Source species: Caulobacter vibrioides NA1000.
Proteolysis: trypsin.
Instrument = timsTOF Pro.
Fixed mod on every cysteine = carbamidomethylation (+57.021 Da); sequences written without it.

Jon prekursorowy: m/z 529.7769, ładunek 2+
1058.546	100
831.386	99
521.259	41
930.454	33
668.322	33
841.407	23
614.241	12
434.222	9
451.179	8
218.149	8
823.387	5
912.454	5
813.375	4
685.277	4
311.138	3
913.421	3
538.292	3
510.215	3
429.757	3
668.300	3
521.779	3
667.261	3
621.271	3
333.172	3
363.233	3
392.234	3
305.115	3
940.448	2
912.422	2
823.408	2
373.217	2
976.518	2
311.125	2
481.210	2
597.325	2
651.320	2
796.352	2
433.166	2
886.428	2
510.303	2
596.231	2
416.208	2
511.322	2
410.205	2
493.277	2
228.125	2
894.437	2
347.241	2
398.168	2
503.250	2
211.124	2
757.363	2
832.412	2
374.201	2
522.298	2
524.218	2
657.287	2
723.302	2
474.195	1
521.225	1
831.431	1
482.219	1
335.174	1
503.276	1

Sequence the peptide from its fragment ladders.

Taking the precursor at m/z 529.7769 with its charge of 2+, we get a neutral mass of 1057.539 Da.

y ladder, starting at 19.018 for water plus a proton, read from the C-terminus:
y2 218.149: +199.131 = a gap, perhaps A + K
y3 333.172: +115.023 = D
y4 434.222: +101.050 = T
y5 521.259: +87.037 = S
y6 668.322: +147.063 = F
y7 831.386: +163.064 = Y
y8 930.454: +99.068 = V
Subtract the last y ion from the whole peptide (MH+): 128.09 = K

b ladder, starting at 1.007 for a proton, read from the N-terminus:
b 841.407: +840.400 = unidentified residues
b 912.454: +71.047 = A
From the final b ion to the full peptide (MH+, water subtracted): 128.08 = K

The matching sequence is KVYFSTDAK, which has a calculated mass of 1057.544 Da.

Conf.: near certain
Peak annotations: y2 218.15, y3 333.17, y4 434.22, y5 521.26, y6 668.32, y7 831.39, y8 930.45, b7 841.41, b8 912.45, y4-H2O 416.21, y5-H2O 503.25, y7-H2O 813.38, y8-NH3 913.42, b3-H2O 373.22, b3-NH3 374.20, b8-H2O 894.44, a3 363.23, precursor 1058.55, int. YF 311.14, int. YFS 398.17, int. VYF 410.21, int. FSTD 451.18